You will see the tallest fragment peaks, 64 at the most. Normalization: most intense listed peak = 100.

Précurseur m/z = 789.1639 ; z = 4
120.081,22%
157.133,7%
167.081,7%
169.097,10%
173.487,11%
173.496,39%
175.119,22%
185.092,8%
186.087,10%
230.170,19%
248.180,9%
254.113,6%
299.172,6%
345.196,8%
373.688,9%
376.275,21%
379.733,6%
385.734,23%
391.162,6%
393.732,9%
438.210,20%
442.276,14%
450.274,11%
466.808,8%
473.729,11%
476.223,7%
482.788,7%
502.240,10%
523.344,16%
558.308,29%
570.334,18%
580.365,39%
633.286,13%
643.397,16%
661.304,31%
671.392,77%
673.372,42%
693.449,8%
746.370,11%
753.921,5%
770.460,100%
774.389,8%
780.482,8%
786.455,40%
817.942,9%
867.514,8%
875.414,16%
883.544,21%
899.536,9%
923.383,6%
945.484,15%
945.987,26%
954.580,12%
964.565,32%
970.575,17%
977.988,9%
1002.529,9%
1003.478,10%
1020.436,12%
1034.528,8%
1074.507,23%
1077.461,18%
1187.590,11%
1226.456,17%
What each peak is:
120.081 F immonium
230.170 intact tag
345.196 b1
376.275 y1
391.162 internal FQD
482.788 y7(2+)
523.344 y2
580.365 y3
633.286 b3
693.449 y4
746.370 b4
780.482 y5
867.514 y6
875.414 b5
964.565 y7
1003.478 b7
1074.507 b8
1187.590 b9
Match: (+229.16)-DQC(+57.02)LEAGALFQDPSFPALPSSLGFK(+229.16) - near certain
PTMs: a TMT 6/10/11-plex tag on the N-terminus, carbamidomethylation on C3 and a TMT 6/10/11-plex tag on K25
Formula: C138[13C]8H223N31[15N]2O42S
Explained intensity: 25%
Bond coverage: 14 of 24
Order not fixed by the main ion series: Q2-C3, A6-G7, F10-L18
Likely also present: (+229.16)-SLQDIIAILGM(+15.99)DELSEEDK(+229.16)LTVSR/4 at m/z 788.18, with y1 175.119, b4 673.372, b5 786.455, b6 899.536, b7 970.575

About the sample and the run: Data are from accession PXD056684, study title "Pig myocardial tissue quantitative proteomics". The specimen is from Sus scrofa domesticus. Digest: trypsin. Recorded with HCD fragmentation (instrument: Orbitrap Fusion).